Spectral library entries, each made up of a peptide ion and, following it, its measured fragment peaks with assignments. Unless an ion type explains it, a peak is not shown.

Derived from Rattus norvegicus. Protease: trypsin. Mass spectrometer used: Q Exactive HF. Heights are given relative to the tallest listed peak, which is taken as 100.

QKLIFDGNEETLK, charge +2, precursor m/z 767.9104
120.081 6 immonium F
129.102 95 y1-H2O+
130.086 13 y1-NH3+
147.113 28 y1+
239.150 84 b2-H2O+
240.133 69 b2-NH3+
257.159 16 b2+
260.197 12 y2+
352.234 18 b3-H2O+
353.217 56 b3-NH3+
361.244 17 y3+
370.244 50 b3+
465.318 12 b4-H2O+
466.303 24 b4-NH3+
483.328 9 b4+
490.287 14 y4+
619.327 6 y5+
727.417 8 b6-H2O+
728.400 6 b6-NH3+
758.906 38 parent-H2O++
759.403 42 parent-H2O++ isotope
790.393 51 y7+
905.419 43 y8+
1034.471 7 y9-H2O+
1052.488 100 y9+
1165.571 55 y10+
1278.656 53 y11+
Probability: 0.99

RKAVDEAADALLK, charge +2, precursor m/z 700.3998
129.102 100 y1-H2O+
130.086 29 y1-NH3+
147.112 75 y1+
200.139 56 KA internal
242.185 15 y2-H2O+
260.196 63 y2+
373.282 11 y3+
444.317 31 y4+
478.742 47 b9++
514.261 92 b10++
570.334 29 b5+
570.800 29 b11++
691.879 31 parent-NH3++
841.452 10 b8+
956.478 53 b9+
1027.517 46 b10+
1140.597 70 b11+
1225.695 13 a12+
1253.687 29 b12+
Probability: 0.99